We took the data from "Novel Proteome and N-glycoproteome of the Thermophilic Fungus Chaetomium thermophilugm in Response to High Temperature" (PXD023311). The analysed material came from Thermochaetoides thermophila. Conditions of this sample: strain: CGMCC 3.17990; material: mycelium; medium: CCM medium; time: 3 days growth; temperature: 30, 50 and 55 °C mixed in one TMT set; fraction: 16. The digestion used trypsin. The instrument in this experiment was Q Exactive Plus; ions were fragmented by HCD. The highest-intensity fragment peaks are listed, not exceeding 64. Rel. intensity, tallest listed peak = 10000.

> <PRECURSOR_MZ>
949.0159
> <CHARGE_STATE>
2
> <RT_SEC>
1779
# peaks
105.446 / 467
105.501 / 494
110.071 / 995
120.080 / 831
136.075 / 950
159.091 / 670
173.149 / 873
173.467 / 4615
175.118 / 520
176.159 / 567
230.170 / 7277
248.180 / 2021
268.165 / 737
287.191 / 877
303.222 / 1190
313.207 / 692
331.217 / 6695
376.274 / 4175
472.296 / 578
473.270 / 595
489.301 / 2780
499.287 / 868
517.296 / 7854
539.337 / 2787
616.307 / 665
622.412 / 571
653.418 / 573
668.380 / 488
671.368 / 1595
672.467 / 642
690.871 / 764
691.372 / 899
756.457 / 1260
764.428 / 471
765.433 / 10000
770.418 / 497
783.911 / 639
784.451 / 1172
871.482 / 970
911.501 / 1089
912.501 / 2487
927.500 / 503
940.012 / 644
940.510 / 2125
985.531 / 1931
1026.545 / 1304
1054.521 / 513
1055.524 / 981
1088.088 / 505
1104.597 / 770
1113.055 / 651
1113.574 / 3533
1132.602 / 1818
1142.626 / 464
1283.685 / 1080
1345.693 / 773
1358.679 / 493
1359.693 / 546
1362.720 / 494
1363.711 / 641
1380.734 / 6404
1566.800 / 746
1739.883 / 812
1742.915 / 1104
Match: [TMT6plex]-TWPGISNFPEYK[TMT6plex]
Match probability: 99%
PTMs: a TMT 6/10/11-plex tag on the N-terminus and a TMT 6/10/11-plex tag on K12
Elemental formula: C85[13C]8H135N17[15N]2O23
Error: -0.8 ppm
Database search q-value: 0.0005
Species: Chaetomium thermophilum
Order taken from the database: none
Explained peaks: 120.080 = imm(F), 136.075 = imm(Y), 159.091 = imm(W), 230.170 = tag ion, 268.165 = PGI internal, 303.222 = a1, 331.217 = b1, 376.274 = y1, 489.301 = a2, 499.287 = b2-H2O, 517.296 = b2, 539.337 = y2, 616.307 = PGISNF internal, 668.380 = y3, 671.368 = b4, 690.871 = y10++, 691.372 = y10++ iso1, 756.457 = a5, 765.433 = y4, 783.911 = y11++, 784.451 = b5, 871.482 = b6, 912.501 = y5, 940.012 = prec-H2O++, 940.510 = prec-NH3++, 985.531 = b7, 1026.545 = y6, 1104.597 = a8, 1113.574 = y7, 1132.602 = b8, 1283.685 = y9, 1358.679 = b10, 1359.693 = b10 iso1, 1362.720 = y10-H2O, 1363.711 = y10-NH3, 1380.734 = y10, 1566.800 = y11